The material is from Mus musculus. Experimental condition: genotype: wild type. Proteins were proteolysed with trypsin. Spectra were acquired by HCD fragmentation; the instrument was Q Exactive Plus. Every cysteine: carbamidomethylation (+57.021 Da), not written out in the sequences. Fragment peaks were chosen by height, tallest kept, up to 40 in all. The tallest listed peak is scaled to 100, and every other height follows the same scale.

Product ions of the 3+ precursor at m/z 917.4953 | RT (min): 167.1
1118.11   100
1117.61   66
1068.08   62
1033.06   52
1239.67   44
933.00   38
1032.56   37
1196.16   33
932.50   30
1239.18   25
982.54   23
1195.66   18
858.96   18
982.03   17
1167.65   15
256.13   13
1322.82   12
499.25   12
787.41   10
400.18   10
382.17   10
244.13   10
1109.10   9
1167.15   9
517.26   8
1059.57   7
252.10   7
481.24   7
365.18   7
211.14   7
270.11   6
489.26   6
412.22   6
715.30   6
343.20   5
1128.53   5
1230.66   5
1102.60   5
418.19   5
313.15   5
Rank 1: SSVSGVVATVFGATGFLGRYVVNHLGR
Confidence: fairly high
Modified residues: none
Calculated mass: 2749.4664 Da
Intensity explained: 88%
Bonds covered: 9 of 26
Protein: NADH dehydrogenase [ubiquinone] 1 alpha subcomplex subunit 9, mitochondrial (Ndufa9, Q9DC69)
Location: 49-75
Order taken from the database: S1-V3, G12-R27
Ions assigned:
244.13 int VSG
256.13 b_3-H2O
343.20 int VSGV
400.18 b_5-H2O
418.19 b_5
489.26 a_6
499.25 b_6-H2O
517.26 b_6
858.96 y_16^2
932.50 y_17^2
933.00 y_17^2 iso1
982.03 y_18^2
982.54 y_18^2 iso1
1032.56 y_19^2
1033.06 y_19^2 iso1
1059.57 y_20-NH3^2
1068.08 y_20^2
1109.10 y_21-NH3^2
1117.61 y_21^2
1118.11 y_21^2 iso1
1167.15 y_22^2
1167.65 y_22^2 iso1
1195.66 y_23^2
1196.16 y_23^2 iso1
1230.66 y_24-NH3^2
1239.18 y_24^2
1239.67 y_24^2 iso1